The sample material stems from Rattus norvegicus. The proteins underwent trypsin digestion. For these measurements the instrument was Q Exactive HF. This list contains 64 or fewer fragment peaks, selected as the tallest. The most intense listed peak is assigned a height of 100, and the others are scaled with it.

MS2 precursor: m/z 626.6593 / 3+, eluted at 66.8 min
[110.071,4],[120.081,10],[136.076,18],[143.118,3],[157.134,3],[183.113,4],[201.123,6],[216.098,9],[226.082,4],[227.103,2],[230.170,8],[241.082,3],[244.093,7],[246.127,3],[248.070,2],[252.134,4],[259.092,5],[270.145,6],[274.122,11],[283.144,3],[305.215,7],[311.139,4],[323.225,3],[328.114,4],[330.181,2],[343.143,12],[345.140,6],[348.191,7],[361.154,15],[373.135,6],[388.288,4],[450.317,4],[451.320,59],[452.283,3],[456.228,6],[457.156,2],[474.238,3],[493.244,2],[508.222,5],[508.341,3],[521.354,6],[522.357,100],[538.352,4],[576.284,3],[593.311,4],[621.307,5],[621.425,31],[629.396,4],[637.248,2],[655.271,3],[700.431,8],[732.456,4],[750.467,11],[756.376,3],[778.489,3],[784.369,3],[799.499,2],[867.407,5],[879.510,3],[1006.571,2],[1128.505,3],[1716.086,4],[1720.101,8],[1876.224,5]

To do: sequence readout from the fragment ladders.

The neutral mass of the precursor (m/z 626.6593, 3+) is 1876.956 Da.

Start at 19.018 (water plus a proton) and follow the y series from the C-terminus:
y1 451.320: +432.302 = K(+304.21)
y2 522.357: +71.037 = A
y3 621.425: +99.068 = V
y4 750.467: +129.042 = E
y5 879.510: +129.043 = E
Between the last y ion and the whole peptide (MH+): 998.45 = a gap, left open

Reading the b ions from the N-terminus, with a proton (1.007) as the start:
b2 274.122: +273.115 = tentatively C(+57.02) + L/I, or S + W, order unknown
b3 361.154: +87.032 = S
b4 474.238: +113.084 = L/I
b5 621.307: +147.069 = F
b6 784.369: +163.062 = Y
b? 1128.505: +344.136 = a gap, left open

Joining the ladders at b 784.369 and y 879.510: 215.09 = tentatively N + T, or Q + S, order unknown

Combined: [gap 273.115]SLFY[gap 215.09]EEVAK(tmtpro). These steps give only the mass of each gap. Each L may be isoleucine.

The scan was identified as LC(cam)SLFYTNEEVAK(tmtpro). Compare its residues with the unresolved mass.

The gap of 273.115 is LC(cam), calculated 273.115.
The gap of 215.09 is TN, calculated 215.091.
Its calculated mass is 1876.957 Da, and the precursor gives 1876.956.

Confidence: 99%
Ion assignments: [(120.081, "immonium F"), (136.076, "immonium Y"), (183.113, "internal SL-H2O"), (201.123, "internal SL"), (216.098, "internal TN"), (226.082, "internal NE-H2O"), (241.082, "internal EE-H2O"), (244.093, "internal NE"), (246.127, "a2"), (248.070, "internal C(cam)S"), (259.092, "internal EE"), (274.122, "b2"), (283.144, "internal FY-CO"), (305.215, "tag ion"), (311.139, "internal FY"), (330.181, "internal SLF-H2O"), (343.143, "b3-H2O"), (345.140, "internal TNE"), (348.191, "internal SLF"), (361.154, "b3"), (373.135, "internal NEE"), (451.320, "y1"), (456.228, "b4-H2O"), (474.238, "b4"), (508.222, "internal C(cam)SLF"), (522.357, "y2"), (593.311, "a5"), (621.307, "b5"), (621.425, "y3"), (732.456, "y4-H2O"), (750.467, "y4"), (756.376, "a6"), (784.369, "b6"), (867.407, "b7-H2O"), (879.510, "y5"), (1128.505, "b9")]